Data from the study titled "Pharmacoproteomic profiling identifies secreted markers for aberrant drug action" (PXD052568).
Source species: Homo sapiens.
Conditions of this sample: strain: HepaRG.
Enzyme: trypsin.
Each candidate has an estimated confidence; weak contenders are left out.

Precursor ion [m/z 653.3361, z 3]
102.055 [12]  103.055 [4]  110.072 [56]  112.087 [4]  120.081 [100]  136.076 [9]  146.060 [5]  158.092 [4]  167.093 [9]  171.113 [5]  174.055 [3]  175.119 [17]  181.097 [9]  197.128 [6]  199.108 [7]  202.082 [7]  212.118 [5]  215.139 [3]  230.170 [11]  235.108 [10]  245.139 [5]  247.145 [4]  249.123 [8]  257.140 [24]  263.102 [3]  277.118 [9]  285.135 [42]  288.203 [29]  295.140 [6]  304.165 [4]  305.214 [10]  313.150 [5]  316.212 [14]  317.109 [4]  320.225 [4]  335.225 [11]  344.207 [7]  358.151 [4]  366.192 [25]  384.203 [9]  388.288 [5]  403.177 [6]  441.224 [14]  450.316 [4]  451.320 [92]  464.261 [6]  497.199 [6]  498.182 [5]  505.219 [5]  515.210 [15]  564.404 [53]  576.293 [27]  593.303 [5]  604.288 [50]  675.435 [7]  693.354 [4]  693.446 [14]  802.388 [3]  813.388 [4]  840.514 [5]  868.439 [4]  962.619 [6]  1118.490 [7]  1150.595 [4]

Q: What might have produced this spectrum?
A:
- HFVGYPTNSDFELK[+304.2071]	secure, 99%

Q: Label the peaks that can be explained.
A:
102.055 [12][immonium E]  103.055 [4][unassigned]  110.072 [56][immonium H]  112.087 [4][unassigned]  120.081 [100][immonium F]  136.076 [9][immonium Y]  146.060 [5][unassigned]  158.092 [4][unassigned]  167.093 [9][unassigned]  171.113 [5][int PT-CO]  174.055 [3][unassigned]  175.119 [17][unassigned]  181.097 [9][int PT-H2O]  197.128 [6][unassigned]  199.108 [7][int PT]  202.082 [7][int NS]  212.118 [5][unassigned]  215.139 [3][unassigned]  230.170 [11][unassigned]  235.108 [10][int DF-CO]  245.139 [5][unassigned]  247.145 [4][int FV]  249.123 [8][int FE-CO]  257.140 [24][a2]  263.102 [3][int DF]  277.118 [9][int FE]  285.135 [42][b2]  288.203 [29][unassigned]  295.140 [6][int PTN-H2O]  304.165 [4][int FVG]  305.214 [10][cleaved tag]  313.150 [5][int PTN]  316.212 [14][unassigned]  317.109 [4][int NSD]  320.225 [4][unassigned]  335.225 [11][unassigned]  344.207 [7][unassigned]  358.151 [4][unassigned]  366.192 [25][b3-H2O]  384.203 [9][b3]  388.288 [5][unassigned]  403.177 [6][unassigned]  441.224 [14][b4]  450.316 [4][unassigned]  451.320 [92][y1]  464.261 [6][unassigned]  497.199 [6][unassigned]  498.182 [5][unassigned]  505.219 [5][unassigned]  515.210 [15][int PTNSD]  564.404 [53][y2]  576.293 [27][a5]  593.303 [5][unassigned]  604.288 [50][b5]  675.435 [7][y3-H2O]  693.354 [4][unassigned]  693.446 [14][y3]  802.388 [3][b7]  813.388 [4][unassigned]  840.514 [5][y4]  868.439 [4][unassigned]  962.619 [6][unassigned]  1118.490 [7][b10]  1150.595 [4][unassigned]

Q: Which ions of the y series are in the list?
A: y1, y2, y3 and y4.

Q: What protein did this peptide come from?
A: Prostaglandin reductase 1 (PTGR1, Q14914), residues 12 to 25.